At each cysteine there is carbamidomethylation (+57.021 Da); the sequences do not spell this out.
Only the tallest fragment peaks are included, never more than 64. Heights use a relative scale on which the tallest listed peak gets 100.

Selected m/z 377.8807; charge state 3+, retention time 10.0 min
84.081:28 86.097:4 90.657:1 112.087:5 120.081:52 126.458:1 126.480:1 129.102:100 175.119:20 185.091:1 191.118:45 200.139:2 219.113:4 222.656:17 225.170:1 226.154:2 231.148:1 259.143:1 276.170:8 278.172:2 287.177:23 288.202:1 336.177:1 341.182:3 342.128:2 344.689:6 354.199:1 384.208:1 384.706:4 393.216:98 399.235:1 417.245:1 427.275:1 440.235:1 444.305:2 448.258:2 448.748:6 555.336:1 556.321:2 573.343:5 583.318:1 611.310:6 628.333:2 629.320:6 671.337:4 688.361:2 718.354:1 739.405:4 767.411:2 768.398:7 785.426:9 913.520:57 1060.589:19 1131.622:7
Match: AFKPDELRR (0.99)
PTMs: none
Formula: C50H82N16O14
Monoisotopic mass: 1130.6196 Da
Precursor mass error: +0.6 ppm
Share of listed intensity explained: 77%
Bonds covered: 7 of 8
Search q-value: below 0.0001
Protein match: Importin subunit alpha (SMACR_03949, A0A8S9A354)
Protein positions: 19-27
Taxon: Sordaria macrospora
Neutral mass: 1130.620 Da
Stretches of unproven order: L7-R8
Annotation:
84.081 28 Imm-K-NH3
86.097 4 Imm-L/I
90.657 1 ?
112.087 5 Imm-R-NH3
120.081 52 Imm-F
126.458 1 ?
126.480 1 ?
129.102 100 ?
175.119 20 y1
185.091 1 ?
191.118 45 a2
200.139 2 ?
219.113 4 b2
222.656 17 y3++
225.170 1 ?
226.154 2 internal KP
231.148 1 ?
259.143 1 ?
276.170 8 internal FK
278.172 2 y4-H2O++
287.177 23 y4++
288.202 1 ?
336.177 1 y5-NH3++
341.182 3 internal KPD
342.128 2 internal PDE
344.689 6 y5++
354.199 1 y8+++
384.208 1 y6-H2O++
384.706 4 y6-NH3++
393.216 98 y6++
399.235 1 internal ELR
417.245 1 ?
427.275 1 y3-NH3
440.235 1 ?
444.305 2 y3
448.258 2 y7-H2O++
448.748 6 y7-NH3++
555.336 1 y4-H2O
556.321 2 y4-NH3
573.343 5 y4
583.318 1 ?
611.310 6 internal PDELR
628.333 2 ?
629.320 6 ?
671.337 4 ?
688.361 2 ?
718.354 1 ?
739.405 4 ?
767.411 2 y6-H2O
768.398 7 y6-NH3
785.426 9 y6
913.520 57 y7
1060.589 19 y8
1131.622 7 precursor

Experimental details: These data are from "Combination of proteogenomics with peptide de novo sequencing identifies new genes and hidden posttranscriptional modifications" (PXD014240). The sample originates from Sordaria macrospora. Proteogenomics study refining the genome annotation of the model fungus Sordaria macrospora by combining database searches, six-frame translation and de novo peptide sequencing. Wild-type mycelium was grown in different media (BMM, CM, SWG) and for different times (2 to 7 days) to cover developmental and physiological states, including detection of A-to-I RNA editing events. Recorded for this sample: strain: R19027 (wild type); genotype: wild type; genome: PRJNA391581; material: mycelium; time: 7 days; medium: BMM liquid medium; method: trypsin digestion, pH 8. Protease used: trypsin.